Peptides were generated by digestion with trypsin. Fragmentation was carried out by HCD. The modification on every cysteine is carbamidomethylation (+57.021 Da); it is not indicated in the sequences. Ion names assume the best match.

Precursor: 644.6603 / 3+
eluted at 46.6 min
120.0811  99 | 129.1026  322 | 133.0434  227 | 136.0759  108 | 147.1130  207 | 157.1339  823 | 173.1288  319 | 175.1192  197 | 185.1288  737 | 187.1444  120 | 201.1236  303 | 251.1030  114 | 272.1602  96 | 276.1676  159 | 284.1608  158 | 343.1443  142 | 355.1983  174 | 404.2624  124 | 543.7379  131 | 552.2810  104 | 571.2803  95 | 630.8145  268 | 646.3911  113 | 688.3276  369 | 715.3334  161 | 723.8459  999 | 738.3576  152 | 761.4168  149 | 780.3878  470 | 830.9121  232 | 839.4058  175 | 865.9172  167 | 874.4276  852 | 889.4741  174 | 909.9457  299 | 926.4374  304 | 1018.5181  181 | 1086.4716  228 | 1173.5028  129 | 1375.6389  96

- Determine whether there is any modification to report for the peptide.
  No modifications to list.

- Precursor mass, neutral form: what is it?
  By the relation M = (m/z − 1.00728) × 3, M is 1930.959 Da.

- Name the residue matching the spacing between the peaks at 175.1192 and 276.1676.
  The peaks are 101.0484 apart, matching threonine (T) with residue mass 101.0477.

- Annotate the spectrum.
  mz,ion
157.1339,a_2
175.1192,y_1
185.1288,b_2
272.1602,b_3
276.1676,y_2
355.1983,b_4-H2O
404.2624,y_3
630.8145,y_10²⁺
646.3911,y_5
688.3276,y_11²⁺
715.3334,y_12-NH3²⁺
723.8459,y_12²⁺
761.4168,y_6
780.3878,y_13²⁺
830.9121,y_14²⁺
865.9172,y_15-NH3²⁺
874.4276,y_15²⁺
889.4741,y_7
909.9457,y_16²⁺
1018.5181,y_8
1375.6389,y_11

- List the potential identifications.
  LASTIADNQEQDLEKTR
Confidence: 99%
Runners-up: none
Probably mixed in: LSCSTWNYQK (2+), giving y_1 147.1130, b_2 201.1236, y_4 552.2810, y_5 738.3576, y_6 839.4058, y_7 926.4374, y_8 1086.4716, y_9 1173.5028